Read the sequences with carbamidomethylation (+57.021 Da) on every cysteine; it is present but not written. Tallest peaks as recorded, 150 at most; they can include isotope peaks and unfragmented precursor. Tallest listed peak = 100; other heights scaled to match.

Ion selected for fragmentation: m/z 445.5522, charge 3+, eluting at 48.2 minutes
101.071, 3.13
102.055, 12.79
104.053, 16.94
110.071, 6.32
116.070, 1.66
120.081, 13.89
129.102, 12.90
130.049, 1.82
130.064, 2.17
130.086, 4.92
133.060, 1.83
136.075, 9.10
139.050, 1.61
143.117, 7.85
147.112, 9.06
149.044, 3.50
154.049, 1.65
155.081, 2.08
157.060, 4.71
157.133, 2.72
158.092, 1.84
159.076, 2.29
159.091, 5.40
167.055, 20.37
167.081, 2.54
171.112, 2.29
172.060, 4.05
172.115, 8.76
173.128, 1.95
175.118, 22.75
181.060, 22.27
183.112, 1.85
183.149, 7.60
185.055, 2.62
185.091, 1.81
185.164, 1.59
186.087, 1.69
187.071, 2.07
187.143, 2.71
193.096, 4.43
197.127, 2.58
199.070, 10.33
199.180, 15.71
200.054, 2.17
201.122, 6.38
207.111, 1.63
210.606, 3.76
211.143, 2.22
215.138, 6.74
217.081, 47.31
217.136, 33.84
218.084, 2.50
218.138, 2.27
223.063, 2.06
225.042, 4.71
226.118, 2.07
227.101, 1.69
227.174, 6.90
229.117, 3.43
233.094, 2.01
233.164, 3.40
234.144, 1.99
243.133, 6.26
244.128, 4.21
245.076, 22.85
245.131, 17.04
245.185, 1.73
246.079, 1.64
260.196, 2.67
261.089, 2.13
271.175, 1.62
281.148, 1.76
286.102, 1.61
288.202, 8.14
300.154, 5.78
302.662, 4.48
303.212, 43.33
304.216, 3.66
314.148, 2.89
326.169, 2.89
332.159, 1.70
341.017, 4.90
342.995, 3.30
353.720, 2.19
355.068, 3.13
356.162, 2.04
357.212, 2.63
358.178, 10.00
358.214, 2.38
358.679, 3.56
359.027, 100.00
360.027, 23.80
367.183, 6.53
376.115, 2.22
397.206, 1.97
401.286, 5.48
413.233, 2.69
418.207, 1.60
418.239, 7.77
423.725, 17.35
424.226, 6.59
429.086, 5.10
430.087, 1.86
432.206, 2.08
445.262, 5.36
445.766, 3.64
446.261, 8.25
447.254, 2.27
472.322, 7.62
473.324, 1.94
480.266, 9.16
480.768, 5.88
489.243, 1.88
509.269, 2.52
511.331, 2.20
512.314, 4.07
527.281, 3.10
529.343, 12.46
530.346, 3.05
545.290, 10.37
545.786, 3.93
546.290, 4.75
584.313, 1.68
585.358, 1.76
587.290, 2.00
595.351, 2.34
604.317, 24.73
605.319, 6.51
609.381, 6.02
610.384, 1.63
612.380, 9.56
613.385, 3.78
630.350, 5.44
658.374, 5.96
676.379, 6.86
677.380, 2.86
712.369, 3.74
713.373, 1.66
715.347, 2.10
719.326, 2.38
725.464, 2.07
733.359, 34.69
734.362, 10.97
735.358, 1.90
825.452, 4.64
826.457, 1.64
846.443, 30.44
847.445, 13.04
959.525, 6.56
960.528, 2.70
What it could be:
* DEMLLEWDKR	0.99
Modified residues: none; Calculated monoisotopic mass: 1333.6336 Da; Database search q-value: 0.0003; Protein: Spectrin beta chain (LOC116290061, A0A6P8HCV3); Position in protein: 2045-2054; Observed mass: 1333.635 Da
Fragment matches: 175.118 = y1; 303.212 = y2; 418.239 = y3; 604.317 = y4; 302.662 = y4++; 733.359 = y5; 367.183 = y5++; 846.443 = y6; 423.725 = y6++; 959.525 = y7; 480.266 = y7++; 245.076 = b2; 376.115 = b3; 158.092 = y1-NH3; 587.290 = y4-NH3; 715.347 = y5-H2O; 358.178 = y5-H2O++; 217.081 = a2; 358.214 = internal MLL; 102.055 = imm(E); 104.053 = imm(M); 159.091 = imm(W); 218.084 = a2 iso1; 246.079 = b2 iso1; 304.216 = y2 iso1; 358.679 = y5-H2O++ iso1; 424.226 = y6++ iso1; 480.768 = y7++ iso1; 605.319 = y4 iso1; 734.362 = y5 iso1; 847.445 = y6 iso1; 960.528 = y7 iso1

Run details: The sample material stems from Actinia fragacea. Recorded for this sample: extract: SDT buffer protein extract, trypsin digest. Cleaved with trypsin. The instrument in this experiment was Q Exactive HF.